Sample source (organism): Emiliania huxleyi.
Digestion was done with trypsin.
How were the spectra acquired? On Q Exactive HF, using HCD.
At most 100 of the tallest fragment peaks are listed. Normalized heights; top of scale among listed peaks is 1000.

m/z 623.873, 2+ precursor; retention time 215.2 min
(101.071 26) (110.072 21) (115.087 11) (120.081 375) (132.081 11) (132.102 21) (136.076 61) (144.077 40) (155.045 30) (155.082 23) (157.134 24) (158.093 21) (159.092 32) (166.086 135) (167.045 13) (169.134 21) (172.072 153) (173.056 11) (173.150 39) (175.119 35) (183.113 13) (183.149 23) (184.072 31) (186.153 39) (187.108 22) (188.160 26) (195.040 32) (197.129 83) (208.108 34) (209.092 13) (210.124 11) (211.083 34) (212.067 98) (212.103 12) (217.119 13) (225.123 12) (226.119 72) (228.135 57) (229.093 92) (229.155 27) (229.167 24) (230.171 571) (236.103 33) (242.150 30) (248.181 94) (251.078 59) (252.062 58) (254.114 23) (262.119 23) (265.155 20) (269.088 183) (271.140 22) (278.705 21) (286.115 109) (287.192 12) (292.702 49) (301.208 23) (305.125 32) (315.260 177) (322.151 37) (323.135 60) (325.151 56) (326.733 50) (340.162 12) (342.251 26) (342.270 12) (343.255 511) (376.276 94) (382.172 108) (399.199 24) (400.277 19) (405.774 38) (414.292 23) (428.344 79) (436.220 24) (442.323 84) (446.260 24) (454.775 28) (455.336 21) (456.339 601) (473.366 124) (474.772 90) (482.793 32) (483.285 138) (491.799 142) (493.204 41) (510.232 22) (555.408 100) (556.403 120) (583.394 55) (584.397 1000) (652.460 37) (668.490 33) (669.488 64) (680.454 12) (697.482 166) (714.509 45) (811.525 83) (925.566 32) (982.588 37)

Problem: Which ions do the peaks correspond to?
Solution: 166.086: y1 +F | 265.155: y2 +V | 436.220: y4 +NG | 343.255: b1 +(+229.16)-L | 456.339: b2 +L | 584.397: b3 +Q | 697.482: b4 +I | 811.525: b5 +N | 925.566: b6 +N | 982.588: b7 +G | 680.454: b4-NH3 | 315.260: a1 | 428.344: a2 | 556.403: a3 | 669.488: a4 | 144.077: internal-NG-CO | 172.072: internal-NG | 228.135: internal-IN | 229.093: internal-NN | 242.150: internal-LQ | 271.140: internal-NGV | 286.115: internal-NNG | 399.199: internal-INNG | 101.071: imm. Q | 120.081: imm. F | 230.171: tag ion

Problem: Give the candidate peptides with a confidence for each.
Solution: (+229.16)-LLQINNGVF
Probability correct: 99%

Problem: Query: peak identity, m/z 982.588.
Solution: The ion b7 accounts for m/z 982.588: the first 7 residues (LLQINNG), charge 1+.

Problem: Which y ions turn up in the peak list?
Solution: y1, y2 and y4.